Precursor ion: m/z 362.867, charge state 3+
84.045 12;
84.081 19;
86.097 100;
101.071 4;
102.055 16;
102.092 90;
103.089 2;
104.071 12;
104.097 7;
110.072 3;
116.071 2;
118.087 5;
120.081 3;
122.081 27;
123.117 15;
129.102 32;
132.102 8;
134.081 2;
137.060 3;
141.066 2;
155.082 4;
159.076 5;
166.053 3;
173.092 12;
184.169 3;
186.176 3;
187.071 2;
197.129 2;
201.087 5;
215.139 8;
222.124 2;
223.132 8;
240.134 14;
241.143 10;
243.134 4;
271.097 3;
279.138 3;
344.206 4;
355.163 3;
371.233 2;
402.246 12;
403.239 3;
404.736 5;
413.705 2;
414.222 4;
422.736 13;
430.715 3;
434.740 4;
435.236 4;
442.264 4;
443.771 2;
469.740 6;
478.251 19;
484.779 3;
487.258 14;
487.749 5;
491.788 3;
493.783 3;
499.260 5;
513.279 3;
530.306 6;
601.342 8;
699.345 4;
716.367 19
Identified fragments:
y1: 132.10
y3: 402.25
y4: 530.31
y5: 601.34
y6: 716.37
y7^2: 422.74
y8^2: 487.26
b2: 243.13
b3: 371.23
b8^2: 478.25
y4-17: 513.28
y6-17: 699.35
y7-17^2: 414.22
b8-17^2: 469.74
a2: 215.14
Imm-E-18: 84.05
Imm-K-17: 84.08
Imm-L/I: 86.10
Imm-Q: 101.07
Imm-E: 102.06
Proposed peptide: LEKDAQNRL, 0.99
Cleavages seen: 7 of 8; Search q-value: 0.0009; Species: Homo sapiens; Stretches of unproven order: N7-R8

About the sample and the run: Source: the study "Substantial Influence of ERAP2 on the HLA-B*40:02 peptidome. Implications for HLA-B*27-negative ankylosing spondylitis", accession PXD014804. Origin (species): Homo sapiens. Recorded for this sample: strain: HMy2.C1R transfected with HLA-B*40:02; material: B lymphoblastoid cells; extract: HLA class I-bound peptides (W6/32 immunoaffinity, acid elution). Undigested sample; no protease applied. The instrument in this experiment was Q Exactive; ions were fragmented by HCD.